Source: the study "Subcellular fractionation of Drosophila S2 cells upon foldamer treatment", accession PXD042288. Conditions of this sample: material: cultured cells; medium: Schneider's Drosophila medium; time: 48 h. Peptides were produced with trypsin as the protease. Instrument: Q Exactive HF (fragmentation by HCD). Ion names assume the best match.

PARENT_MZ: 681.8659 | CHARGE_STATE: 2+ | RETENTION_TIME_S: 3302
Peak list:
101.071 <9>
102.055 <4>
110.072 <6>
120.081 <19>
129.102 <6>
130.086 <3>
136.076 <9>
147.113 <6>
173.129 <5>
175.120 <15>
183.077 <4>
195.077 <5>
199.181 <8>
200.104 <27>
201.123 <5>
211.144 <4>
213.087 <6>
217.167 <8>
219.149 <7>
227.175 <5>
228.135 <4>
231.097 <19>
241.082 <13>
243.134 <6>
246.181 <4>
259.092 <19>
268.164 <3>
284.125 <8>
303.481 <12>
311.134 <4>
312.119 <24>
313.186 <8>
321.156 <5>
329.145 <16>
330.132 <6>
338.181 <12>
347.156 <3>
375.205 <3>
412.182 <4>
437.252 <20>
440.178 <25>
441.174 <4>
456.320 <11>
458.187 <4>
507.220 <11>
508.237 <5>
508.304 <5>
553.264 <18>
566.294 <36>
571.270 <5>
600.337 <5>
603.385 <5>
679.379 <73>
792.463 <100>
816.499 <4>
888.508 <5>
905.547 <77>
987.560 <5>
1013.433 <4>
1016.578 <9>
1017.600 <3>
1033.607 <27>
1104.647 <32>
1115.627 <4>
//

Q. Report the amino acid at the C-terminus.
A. R, that is, arginine.

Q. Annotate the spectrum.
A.
imm Q: 101.071
a(1): 102.055
imm Y: 136.076
y(1): 175.120
LL-CO internal: 199.181
AQ internal: 200.104
LL internal: 227.175
a(2): 231.097
b(2)-H2O: 241.082
LE internal: 243.134
b(2): 259.092
EAQ-H2O internal: 311.134
b(3)-H2O: 312.119
AQL internal: 313.186
y(2)-NH3: 321.156
EAQ internal: 329.145
b(3): 330.132
y(2): 338.181
y(3): 437.252
b(4)-H2O: 440.178
b(4): 458.187
y(8)-H2O++: 508.304
b(5)-H2O: 553.264
y(4): 566.294
b(5): 571.270
y(5): 679.379
y(6): 792.463
y(7): 905.547
y(8)-NH3: 1016.578
y(8): 1033.607
y(9): 1104.647

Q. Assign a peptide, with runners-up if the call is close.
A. EEAQLLLEVYR, 99%

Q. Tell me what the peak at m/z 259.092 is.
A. The ion b(2) accounts for m/z 259.092: the first 2 residues (EE), charge 1+.

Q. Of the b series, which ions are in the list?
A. b2, b3, b4 and b5.

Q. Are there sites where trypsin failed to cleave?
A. Missed cleavages: none.

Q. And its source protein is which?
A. Putative peptidyl-prolyl cis-trans isomerase dodo (dod, P54353), residues 86 to 96.